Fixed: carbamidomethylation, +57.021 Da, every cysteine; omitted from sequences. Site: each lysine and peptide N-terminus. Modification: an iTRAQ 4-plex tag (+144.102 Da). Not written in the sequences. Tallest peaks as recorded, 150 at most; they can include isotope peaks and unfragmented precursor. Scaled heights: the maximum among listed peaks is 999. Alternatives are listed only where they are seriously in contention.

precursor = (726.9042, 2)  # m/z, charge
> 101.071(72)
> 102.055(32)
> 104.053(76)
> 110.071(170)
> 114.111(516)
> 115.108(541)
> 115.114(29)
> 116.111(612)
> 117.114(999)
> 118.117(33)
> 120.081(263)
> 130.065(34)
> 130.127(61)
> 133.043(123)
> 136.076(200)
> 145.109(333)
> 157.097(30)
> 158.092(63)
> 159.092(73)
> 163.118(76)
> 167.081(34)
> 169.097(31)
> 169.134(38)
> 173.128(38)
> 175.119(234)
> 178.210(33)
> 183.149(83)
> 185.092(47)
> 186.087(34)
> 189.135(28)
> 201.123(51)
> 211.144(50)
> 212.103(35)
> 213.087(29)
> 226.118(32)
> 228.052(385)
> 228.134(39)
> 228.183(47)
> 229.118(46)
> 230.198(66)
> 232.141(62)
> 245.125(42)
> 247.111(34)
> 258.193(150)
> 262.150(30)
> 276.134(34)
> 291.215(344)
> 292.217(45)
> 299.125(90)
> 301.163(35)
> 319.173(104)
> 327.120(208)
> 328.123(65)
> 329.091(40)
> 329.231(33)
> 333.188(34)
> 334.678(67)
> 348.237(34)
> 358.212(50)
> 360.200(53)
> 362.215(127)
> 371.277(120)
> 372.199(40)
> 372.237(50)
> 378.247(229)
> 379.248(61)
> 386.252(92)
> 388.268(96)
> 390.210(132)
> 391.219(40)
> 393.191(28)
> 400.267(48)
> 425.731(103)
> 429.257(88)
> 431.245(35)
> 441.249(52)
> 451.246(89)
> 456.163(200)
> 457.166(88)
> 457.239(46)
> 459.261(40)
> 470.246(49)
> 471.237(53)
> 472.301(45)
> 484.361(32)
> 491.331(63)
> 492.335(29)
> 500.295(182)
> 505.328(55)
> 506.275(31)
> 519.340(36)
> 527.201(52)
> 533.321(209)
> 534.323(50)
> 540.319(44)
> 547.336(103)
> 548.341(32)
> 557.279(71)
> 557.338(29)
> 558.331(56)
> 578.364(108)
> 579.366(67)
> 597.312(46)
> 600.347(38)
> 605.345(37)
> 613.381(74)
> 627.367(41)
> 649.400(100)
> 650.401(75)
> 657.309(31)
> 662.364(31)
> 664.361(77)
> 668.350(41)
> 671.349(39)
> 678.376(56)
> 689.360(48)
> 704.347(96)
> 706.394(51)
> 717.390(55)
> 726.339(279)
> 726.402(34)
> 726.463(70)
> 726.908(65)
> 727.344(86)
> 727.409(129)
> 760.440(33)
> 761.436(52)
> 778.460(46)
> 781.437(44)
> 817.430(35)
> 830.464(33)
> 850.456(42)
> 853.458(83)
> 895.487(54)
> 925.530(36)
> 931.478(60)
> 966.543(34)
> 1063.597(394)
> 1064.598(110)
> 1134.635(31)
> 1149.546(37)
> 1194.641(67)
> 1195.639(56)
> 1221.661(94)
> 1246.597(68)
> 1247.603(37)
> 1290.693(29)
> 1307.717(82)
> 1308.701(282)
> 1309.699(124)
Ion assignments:
  175.119 y1 +R
  262.150 y2 +S
  393.191 y3 +M
  506.275 y4 +I
  605.345 y5 +V
  706.394 y6 +T
  853.458 y7 +F
  966.543 y8 +I
  1063.597 y9 +P
  1134.635 y10 +A
  1221.661 y11 +S
  232.141 b1 +S
  319.173 b2 +S
  390.210 b3 +A
  600.347 b5 +PI
  158.092 y1-NH3
  245.125 y2-NH3
  689.360 y6-NH3
  301.163 b2-H2O
  372.199 b3-H2O
  362.215 a3
  726.908 prec++
  358.212 int PIF
  459.261 int PIFT
  558.331 int PIFTV
  104.053 imm. M
  120.081 imm. F
  145.109 intact tag
  114.111 tag reporter
  115.108 tag reporter
  115.114 tag reporter
  116.111 tag reporter
  117.114 tag reporter
  118.117 tag reporter isotope
  1064.598 y9 isotope
Potential peptides: {"SSAPIFTVIMSR": "almost certain, 99%"}
Molecular formula: C62[13C]3H109N16[15N]O18S; Matched intensity: 39%; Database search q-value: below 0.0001; Protein's organism: Mus musculus; Observed mass: 1451.794 Da; Order not fixed by the main ion series: none

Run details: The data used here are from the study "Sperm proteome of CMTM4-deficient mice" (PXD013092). The sample under study is from Mus musculus. Experimental condition: material: sperm; itraq mix: Cmtm4 knockout and wild type. The enzyme used for digestion was trypsin. Instrument of acquisition: Q Exactive.